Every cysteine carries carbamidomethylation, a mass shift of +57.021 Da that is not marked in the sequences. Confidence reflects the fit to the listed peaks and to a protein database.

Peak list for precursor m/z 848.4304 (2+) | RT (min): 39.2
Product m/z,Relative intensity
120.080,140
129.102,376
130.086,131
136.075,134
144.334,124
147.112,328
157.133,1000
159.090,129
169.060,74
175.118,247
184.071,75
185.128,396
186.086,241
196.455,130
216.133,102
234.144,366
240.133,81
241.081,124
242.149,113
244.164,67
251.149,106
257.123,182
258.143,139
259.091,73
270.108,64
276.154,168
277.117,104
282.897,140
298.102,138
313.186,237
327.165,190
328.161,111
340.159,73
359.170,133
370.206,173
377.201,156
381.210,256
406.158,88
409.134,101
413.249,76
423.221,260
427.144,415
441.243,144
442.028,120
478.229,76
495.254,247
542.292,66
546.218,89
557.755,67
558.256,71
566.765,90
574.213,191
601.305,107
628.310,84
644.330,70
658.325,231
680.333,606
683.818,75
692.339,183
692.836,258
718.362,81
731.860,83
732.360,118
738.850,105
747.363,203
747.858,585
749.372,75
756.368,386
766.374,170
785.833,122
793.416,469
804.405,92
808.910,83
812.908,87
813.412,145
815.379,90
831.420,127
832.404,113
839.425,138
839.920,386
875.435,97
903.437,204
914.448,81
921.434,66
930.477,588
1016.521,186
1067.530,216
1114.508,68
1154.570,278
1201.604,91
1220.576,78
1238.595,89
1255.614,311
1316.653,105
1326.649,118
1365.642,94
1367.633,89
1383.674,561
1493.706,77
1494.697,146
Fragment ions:
immonium F: 120.080
y1-H2O: 129.102
y1-NH3: 130.086
y1: 147.112
a2: 157.133
b2: 185.128
int QG: 186.086
y2-H2O: 216.133
y2: 234.144
int IQ: 242.149
int HL: 251.149
int QGA: 257.123
b3: 313.186
b4: 370.206
y3: 381.210
a5: 413.249
b5: 441.243
y4-NH3: 478.229
y4: 495.254
b6: 542.292
b12 2+: 601.305
y11 2+: 628.310
b13 2+: 658.325
y6: 680.333
y13-NH3 2+: 683.818
y13 2+: 692.339
y13 2+ 13C: 692.836
b14 2+: 731.860
b14 2+ 13C: 732.360
y14-H2O 2+: 747.363
y14-NH3 2+: 747.858
y14 2+: 756.368
b8: 766.374
y7: 793.416
y15-NH3 2+: 804.405
y15 2+: 812.908
y15 2+ 13C: 813.412
precursor-H2O 2+: 839.425
precursor-NH3 2+: 839.920
b9: 903.437
y8: 930.477
b10: 1016.521
y9: 1067.530
y10: 1154.570
b12: 1201.604
y11-NH3: 1238.595
y11: 1255.614
y12: 1326.649
y13: 1383.674
y14-H2O: 1493.706
y14-NH3: 1494.697
ID: AIQGATSHHLGQNFSK [0.99]
Modifications: none; Molecular formula: C73H114N24O23; Calculated monoisotopic mass: 1694.8489 Da; Precursor error: -1.5 ppm; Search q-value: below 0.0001; Precursor neutral mass: 1694.846 Da

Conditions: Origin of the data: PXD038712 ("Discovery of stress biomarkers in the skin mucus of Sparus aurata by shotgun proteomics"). Origin (species): Sparus aurata. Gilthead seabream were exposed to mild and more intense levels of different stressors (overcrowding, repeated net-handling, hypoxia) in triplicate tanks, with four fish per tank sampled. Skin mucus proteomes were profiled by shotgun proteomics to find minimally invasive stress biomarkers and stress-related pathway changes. Sample conditions: material: skin mucus; treatment: hypoxia. The peptides result from digestion with trypsin. What were the spectra measured on? Q Exactive.